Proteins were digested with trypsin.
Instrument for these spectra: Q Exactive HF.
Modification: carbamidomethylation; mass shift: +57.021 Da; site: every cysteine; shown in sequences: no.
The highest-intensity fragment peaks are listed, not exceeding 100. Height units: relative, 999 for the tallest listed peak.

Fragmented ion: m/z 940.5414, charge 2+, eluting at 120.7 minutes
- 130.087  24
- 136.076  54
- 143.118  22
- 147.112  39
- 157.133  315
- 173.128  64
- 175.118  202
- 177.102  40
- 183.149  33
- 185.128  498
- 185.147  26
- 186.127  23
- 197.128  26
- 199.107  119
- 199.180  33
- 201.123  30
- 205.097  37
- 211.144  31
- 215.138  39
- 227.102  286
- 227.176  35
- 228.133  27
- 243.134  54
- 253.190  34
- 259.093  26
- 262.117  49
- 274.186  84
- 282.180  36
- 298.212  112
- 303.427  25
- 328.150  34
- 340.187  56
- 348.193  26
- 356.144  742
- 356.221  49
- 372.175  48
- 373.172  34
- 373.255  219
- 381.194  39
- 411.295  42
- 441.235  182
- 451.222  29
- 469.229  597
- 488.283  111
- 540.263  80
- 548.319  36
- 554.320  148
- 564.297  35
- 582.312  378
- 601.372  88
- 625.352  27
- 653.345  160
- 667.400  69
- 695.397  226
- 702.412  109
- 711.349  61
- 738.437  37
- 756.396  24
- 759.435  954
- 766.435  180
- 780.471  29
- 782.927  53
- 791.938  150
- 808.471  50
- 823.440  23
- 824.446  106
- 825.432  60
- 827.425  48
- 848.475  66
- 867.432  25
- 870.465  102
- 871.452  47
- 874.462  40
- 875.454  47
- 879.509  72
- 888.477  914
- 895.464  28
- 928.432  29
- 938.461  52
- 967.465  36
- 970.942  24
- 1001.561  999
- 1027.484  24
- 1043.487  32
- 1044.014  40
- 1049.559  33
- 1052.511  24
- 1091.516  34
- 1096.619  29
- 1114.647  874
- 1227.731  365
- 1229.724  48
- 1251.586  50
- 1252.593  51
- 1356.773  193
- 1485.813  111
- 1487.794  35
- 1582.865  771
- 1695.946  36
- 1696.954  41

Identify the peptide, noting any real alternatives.
- AILPEEILLEGTIDVVR, near certain

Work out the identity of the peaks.
- y9, 1001.561
- y7, 759.435
- y8, 888.477
- y10, 1114.647
- y14, 1582.865
- internal-PEE, 356.144
- internal-LPEE, 469.229
- b2, 185.128
- internal-PEEIL, 582.312
- y11, 1227.731
- a2, 157.133
- internal-PE, 227.102
- internal-PEEILL, 695.397
- y3, 373.255
- y1, 175.118
- y12, 1356.773
- b7, 766.435
- b6, 653.345
- y14²⁺, 791.938
- internal-PE-CO, 199.107
- b3, 298.212
- y13, 1485.813
- y4, 488.283
- y6, 702.412
- y8-H2O, 870.465
- y5, 601.372
- y2, 274.186
- b8, 879.509
- y15²⁺, 848.475
- internal-LPE, 340.187
- internal-EI, 243.134
- y14-H2O²⁺, 782.927
- internal-EEI, 372.175
- y8-NH3, 871.452
- y15 13C, 1696.954
- internal-TI, 215.138
- a7, 738.437
- y15, 1695.946
- internal-IL, 227.176
- internal-IL-CO, 199.180
- internal-LP-CO, 183.149
- internal-LP, 211.144
- a6, 625.352
- internal-TI-H2O, 197.128
- internal-EE, 259.093

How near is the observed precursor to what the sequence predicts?
Theoretical m/z = 940.5406, thus error = +0.9 ppm.

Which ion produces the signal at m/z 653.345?
The ion b6 accounts for m/z 653.345: the first 6 residues (AILPEE), charge 1+.